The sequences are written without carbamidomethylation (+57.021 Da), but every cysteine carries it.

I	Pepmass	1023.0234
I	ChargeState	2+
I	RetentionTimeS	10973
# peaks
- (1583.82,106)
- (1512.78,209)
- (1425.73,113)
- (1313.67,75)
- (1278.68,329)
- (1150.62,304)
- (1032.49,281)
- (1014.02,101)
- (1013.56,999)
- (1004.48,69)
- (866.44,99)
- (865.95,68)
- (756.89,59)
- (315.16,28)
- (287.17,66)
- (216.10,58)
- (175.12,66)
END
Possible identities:
1) TGGVFASFGAHPSLEVALER: 90%
PTMs: none; Formula: C92H141N25O28; Share of listed intensity explained: 92%; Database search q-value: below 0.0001; Taxon: Pseudomonas putida
Peak assignments: 175.12 [y1] | 216.10 [b3] | 287.17 [a4] | 315.16 [b4] | 756.89 [y14(2+)] | 865.95 [y16(2+)] | 1013.56 [y9] | 1014.02 [parent-18(2+)] | 1032.49 [b11] | 1150.62 [y10] | 1278.68 [y12] | 1425.73 [y13] | 1512.78 [y14] | 1583.82 [y15]

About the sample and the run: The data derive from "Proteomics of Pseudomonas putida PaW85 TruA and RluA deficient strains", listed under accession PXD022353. The sample comes from Pseudomonas putida KT2440. Experimental condition: strain: PaW85 (KT2440 isogenic); material: whole cells; genotype: rluA deletion; medium: M9 glucose + casamino acids; time: mid-log phase. The sample was digested using trypsin. Analysis was carried out on LTQ Orbitrap XL.